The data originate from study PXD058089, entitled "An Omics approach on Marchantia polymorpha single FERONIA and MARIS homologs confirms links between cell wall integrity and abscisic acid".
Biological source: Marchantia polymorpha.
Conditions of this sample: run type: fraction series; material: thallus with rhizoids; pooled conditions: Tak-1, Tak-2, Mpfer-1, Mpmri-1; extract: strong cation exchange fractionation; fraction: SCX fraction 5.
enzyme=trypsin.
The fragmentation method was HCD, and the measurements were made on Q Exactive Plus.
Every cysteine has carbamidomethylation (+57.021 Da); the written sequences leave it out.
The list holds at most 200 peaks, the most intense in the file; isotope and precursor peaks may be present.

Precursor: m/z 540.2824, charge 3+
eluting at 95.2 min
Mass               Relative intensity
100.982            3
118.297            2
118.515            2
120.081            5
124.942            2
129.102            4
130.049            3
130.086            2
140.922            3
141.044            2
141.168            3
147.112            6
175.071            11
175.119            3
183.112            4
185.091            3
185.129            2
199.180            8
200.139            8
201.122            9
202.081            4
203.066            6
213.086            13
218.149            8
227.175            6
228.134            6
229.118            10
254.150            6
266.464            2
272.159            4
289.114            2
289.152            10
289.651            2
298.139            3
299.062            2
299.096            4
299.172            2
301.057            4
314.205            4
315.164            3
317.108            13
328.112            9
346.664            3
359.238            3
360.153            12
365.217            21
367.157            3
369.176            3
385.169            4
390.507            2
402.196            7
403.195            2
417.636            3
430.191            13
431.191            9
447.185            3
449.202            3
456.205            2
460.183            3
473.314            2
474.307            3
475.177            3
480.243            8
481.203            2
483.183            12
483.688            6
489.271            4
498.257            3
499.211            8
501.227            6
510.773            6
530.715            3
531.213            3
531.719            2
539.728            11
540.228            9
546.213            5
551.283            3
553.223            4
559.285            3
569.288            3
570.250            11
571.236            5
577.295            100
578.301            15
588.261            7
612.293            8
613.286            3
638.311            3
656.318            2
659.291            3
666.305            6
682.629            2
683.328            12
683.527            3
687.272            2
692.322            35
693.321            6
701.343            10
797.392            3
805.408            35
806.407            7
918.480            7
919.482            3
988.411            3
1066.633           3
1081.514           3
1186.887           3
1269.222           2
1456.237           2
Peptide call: DSNIASLLLDPDFAK (firm)
Modifications: none
Chemical formula: C72H115N17O25
Calculated mass: 1617.8250 Da
Error: +0.2 ppm
Matched intensity: 70%
Cleavages seen: 13 of 14
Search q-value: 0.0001
Protein's organism: Marchantia polymorpha
Peaks accounted for: 577.295 is y5, 805.408 is y7, 692.322 is y6, 365.217 is y3, 578.301 is y5+i, 317.108 is b3, 213.086 is internal DP, 430.191 is b4, 360.153 is internal PDF, 683.328 is b7-H2O, 570.250 is b6-H2O, 175.071 is a2, 289.152 is y5(2+), 229.118 is internal LD, 701.343 is b7, 431.191 is internal PDFA, 201.122 is y2-NH3, 328.112 is internal DPD, 200.139 is y2-H2O, 480.243 is y4, 218.149 is y2, 199.180 is internal LL-CO, 588.261 is b6, 806.407 is y7+i, 402.196 is a4, 228.134 is internal NI, 501.227 is b5, 203.066 is b2, 147.112 is y1, 227.175 is internal LL, 693.321 is y6+i, 254.150 is internal IAS-H2O, 571.236 is b6-NH3, 120.081 is immonium F, 202.081 is internal SN, 129.102 is y1-H2O, 183.112 is y3(2+), 272.159 is internal IAS, 314.205 is internal SLL, 299.096 is b3-H2O, 315.164 is internal SNI, 185.091 is internal DP-CO, 475.177 is internal DPDF, 346.664 is y6(2+), 559.285 is y5-H2O, 289.651 is y5(2+)+i, 130.086 is y1-NH3, 299.172 is internal NIA, 185.129 is internal IA, 289.114 is a3